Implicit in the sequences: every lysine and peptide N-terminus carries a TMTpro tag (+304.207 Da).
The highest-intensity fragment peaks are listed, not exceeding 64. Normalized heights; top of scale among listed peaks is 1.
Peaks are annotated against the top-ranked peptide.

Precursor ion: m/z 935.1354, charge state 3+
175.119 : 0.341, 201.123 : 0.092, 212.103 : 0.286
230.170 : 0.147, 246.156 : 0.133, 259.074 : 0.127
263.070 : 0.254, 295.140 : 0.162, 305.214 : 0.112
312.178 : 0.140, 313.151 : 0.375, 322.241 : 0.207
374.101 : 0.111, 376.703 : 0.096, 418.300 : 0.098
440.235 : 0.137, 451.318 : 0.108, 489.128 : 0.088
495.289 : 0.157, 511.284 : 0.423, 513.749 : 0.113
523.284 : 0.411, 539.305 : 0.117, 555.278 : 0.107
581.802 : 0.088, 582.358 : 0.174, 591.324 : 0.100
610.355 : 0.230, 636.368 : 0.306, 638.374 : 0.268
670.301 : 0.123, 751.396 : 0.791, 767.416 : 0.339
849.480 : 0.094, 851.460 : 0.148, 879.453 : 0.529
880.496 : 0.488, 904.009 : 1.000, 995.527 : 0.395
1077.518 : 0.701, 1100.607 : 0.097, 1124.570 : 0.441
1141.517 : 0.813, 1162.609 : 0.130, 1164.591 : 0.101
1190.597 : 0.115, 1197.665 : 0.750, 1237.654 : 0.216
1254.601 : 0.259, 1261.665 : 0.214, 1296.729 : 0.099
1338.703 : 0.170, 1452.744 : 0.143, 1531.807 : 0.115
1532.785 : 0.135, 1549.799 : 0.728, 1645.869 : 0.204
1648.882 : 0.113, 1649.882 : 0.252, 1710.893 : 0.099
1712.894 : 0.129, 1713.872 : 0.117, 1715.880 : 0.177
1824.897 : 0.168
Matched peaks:
175.12 y1+
312.18 y2+
440.24 y3+
539.31 y4+
638.37 y5+
767.42 y6+
880.50 y7+
995.53 y8+
1124.57 y9+
1237.65 y10+
1338.70 y11+
1452.74 y12+
1549.80 y13+
523.28 b1+
636.37 b2+
751.40 b3+
879.45 b4+
1141.52 b6+
1254.60 b7+
1645.87 y14-NH3+
1077.52 b6-CH4SO+
1190.60 b7-CH4SO+
495.29 a1+
851.46 a4+
212.10 internal PN
263.07 internal M(ox)D
295.14 internal PNT-H2O
313.15 internal PNT
555.28 internal PNTLE
670.30 internal PNTLED
305.21 tag ion
Shortlist:
#1 W(diox)LDQM(ox)DIPNTLEDLEVVQHR	fairly confident
Mods: dioxidation on W1 and oxidation on M5
Calculated monoisotopic mass: 2802.3819 Da
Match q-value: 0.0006
Protein match: Spectrin beta chain, erythrocytic (Sptb, P15508)
Protein positions: 862-881
Species: Mus musculus
Precursor neutral mass: 2802.384 Da

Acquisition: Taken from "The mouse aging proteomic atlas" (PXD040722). The biological material was derived from Mus musculus. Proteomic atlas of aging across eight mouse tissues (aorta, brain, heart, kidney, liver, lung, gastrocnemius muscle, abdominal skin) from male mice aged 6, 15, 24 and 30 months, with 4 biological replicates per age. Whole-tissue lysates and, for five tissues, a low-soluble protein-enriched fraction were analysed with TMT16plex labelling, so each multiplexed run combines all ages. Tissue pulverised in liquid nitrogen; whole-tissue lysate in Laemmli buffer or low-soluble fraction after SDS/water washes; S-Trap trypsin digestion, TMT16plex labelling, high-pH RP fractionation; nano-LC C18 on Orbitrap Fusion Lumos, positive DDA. Sample details: strain: C57BL/6J; genotype: wild type; mixed in run: ages 6, 15, 24 and 30 months. Proteins were proteolysed with trypsin. MS used: Orbitrap Fusion Lumos.